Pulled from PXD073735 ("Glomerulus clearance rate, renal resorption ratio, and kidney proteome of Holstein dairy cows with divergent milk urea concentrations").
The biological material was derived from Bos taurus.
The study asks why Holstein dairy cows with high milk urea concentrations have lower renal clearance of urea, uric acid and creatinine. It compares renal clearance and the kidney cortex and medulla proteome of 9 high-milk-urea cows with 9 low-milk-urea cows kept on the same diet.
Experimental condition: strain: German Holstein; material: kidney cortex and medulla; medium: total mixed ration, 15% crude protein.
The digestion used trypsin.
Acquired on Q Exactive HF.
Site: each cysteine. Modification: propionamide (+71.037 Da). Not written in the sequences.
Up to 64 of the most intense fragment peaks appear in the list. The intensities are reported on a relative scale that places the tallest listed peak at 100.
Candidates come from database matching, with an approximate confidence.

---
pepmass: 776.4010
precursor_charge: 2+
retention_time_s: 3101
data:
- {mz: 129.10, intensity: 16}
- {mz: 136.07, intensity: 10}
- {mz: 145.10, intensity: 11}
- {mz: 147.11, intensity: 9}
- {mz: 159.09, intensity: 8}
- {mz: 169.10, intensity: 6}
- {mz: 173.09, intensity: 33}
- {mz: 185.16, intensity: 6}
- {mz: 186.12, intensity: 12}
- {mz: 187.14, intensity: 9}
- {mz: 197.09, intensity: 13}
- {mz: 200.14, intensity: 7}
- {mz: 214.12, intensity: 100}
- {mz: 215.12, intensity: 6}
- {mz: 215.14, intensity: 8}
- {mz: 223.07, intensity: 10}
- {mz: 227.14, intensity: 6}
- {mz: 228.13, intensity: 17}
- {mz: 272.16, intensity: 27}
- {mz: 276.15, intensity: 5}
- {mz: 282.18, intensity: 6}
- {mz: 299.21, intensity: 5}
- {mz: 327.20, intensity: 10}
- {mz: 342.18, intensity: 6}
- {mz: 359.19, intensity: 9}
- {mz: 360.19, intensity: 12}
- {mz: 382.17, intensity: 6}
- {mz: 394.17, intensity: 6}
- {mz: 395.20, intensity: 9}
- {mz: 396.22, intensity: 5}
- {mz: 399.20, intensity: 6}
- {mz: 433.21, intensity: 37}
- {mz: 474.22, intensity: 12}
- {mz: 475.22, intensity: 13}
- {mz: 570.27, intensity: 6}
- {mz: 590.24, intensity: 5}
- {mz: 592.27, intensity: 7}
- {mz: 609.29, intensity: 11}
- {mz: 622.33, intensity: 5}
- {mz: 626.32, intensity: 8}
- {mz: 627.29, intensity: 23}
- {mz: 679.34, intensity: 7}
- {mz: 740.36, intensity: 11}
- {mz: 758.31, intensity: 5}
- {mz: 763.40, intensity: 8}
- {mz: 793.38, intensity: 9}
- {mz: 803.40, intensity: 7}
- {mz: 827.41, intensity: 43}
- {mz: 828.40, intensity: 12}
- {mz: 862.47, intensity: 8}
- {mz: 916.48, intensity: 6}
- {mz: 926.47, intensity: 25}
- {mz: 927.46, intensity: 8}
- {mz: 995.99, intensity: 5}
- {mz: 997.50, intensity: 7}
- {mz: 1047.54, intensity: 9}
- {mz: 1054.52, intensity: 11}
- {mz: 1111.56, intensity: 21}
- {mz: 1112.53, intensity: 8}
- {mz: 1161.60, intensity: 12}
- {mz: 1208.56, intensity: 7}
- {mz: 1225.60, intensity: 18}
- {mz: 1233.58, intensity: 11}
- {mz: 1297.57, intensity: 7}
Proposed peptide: VNINGGAVSLGHPIGM[Oxidation] - confident, 99%
Modifications: oxidation on M16; Theoretical neutral mass: 1550.7875 Da; Error: -0.0 ppm; Protein match: Acetyl-CoA acetyltransferase, mitochondrial (ACAT1, Q29RZ0); Order not shown by the fragments: V1-N2, P13-I14, G15-M16
Annotation: {"214.12": "b2", "827.41": "y8", "433.21": "y4", "272.16": "y3-CH4SO", "926.47": "y9", "627.29": "y6", "1111.56": "y12", "1225.60": "y13", "228.13": "internal NI", "197.09": "b2-NH3", "1161.60": "y13-CH4SO", "186.12": "a2", "609.29": "b7-NH3", "1054.52": "y11", "740.36": "y7", "327.20": "b3", "223.07": "y2", "395.20": "internal SLGH", "626.32": "b7", "862.47": "y9-CH4SO", "997.50": "y10", "1208.56": "y13-NH3", "200.14": "internal NI-CO", "399.20": "internal NING", "570.27": "y5", "342.18": "internal NIN", "299.21": "a3"}